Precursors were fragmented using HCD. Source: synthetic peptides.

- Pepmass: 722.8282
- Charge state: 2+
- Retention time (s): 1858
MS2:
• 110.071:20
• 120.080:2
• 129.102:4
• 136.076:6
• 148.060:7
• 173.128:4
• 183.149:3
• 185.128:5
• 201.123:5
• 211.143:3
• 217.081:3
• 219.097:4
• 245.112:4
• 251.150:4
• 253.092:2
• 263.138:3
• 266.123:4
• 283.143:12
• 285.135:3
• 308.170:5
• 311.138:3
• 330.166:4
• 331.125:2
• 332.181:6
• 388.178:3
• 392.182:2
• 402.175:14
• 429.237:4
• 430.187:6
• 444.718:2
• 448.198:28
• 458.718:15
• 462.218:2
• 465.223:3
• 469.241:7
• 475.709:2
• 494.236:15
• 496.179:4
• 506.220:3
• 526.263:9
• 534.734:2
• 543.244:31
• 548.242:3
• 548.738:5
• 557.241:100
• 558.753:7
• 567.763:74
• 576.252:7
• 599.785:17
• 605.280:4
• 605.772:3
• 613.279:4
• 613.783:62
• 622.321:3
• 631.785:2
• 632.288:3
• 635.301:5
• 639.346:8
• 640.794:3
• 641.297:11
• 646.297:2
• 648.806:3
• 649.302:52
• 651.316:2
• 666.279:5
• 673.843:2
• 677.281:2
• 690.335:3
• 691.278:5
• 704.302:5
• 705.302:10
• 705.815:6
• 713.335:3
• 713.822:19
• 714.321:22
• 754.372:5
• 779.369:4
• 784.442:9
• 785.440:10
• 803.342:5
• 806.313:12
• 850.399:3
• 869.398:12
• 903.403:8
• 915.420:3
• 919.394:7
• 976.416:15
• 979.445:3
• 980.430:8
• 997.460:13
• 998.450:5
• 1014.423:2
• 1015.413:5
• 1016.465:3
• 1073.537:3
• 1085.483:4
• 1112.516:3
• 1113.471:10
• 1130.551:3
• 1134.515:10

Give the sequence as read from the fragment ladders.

Precursor m/z 722.8282 at 2+ works out to 1443.642 Da neutral mass.

Series: y; read from: C-terminus; start: water plus a proton (19.018):
y1 148.060: +129.042 = E
y2 219.097: +71.037 = A
y3 332.181: +113.084 = L/I
y4 469.241: +137.060 = H
y5 526.263: +57.022 = G
y6 639.346: +113.083 = L/I
y7 754.372: +115.026 = D
y8 869.398: +115.026 = D
y9 997.460: +128.062 = Q
y10 1134.515: +137.055 = H
From the last y ion to the whole peptide (MH+): 310.13 = a gap that could be F + Y

b ions in order from the N-terminus, measured from a proton (1.007):
b2 311.138: +310.131 = a gap that could be F + Y
b3 448.198: +137.060 = H
b4 576.252: +128.054 = Q
b5 691.278: +115.026 = D
b6 806.313: +115.035 = D
b7 919.394: +113.081 = L/I
b8 976.416: +57.022 = G
b9 1113.471: +137.055 = H
From: last b ion; to: whole peptide (MH+ - H2O); difference: 313.17 = an open gap

So far the sequence reads [310.131]HQDDLGHLAE, with masses in place of the unread parts. Each L may be isoleucine.

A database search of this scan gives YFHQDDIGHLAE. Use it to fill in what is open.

The gap of 310.131 is YF, calculated 310.132.
Peptide mass: 1443.642 Da (calculated).

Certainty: 99%
Labelled peaks: 148.06 -> y1+, 219.10 -> y2+, 332.18 -> y3+, 469.24 -> y4+, 526.26 -> y5+, 639.35 -> y6+, 754.37 -> y7+, 869.40 -> y8+, 997.46 -> y9+, 1134.52 -> y10+, 567.76 -> y10++, 641.30 -> y11++, 311.14 -> b2+, 448.20 -> b3+, 576.25 -> b4+, 691.28 -> b5+, 806.31 -> b6+, 919.39 -> b7+, 976.42 -> b8+, 1113.47 -> b9+, 557.24 -> b9++, 613.78 -> b10++, 649.30 -> b11++, 979.45 -> y9-H2O+, 980.43 -> y9-NH3+, 558.75 -> y10-H2O++, 632.29 -> y11-H2O++, 430.19 -> b3-H2O+, 640.79 -> b11-NH3++, 283.14 -> a2+, 1085.48 -> a9+, 713.82 -> parent-H2O++, 714.32 -> parent-NH3++, 185.13 -> int LA, 251.15 -> int HL, 266.12 -> int HQ, 285.14 -> int FH, 308.17 -> int IGH, 496.18 -> int HQDD, 110.07 -> imm H, 120.08 -> imm F, 136.08 -> imm Y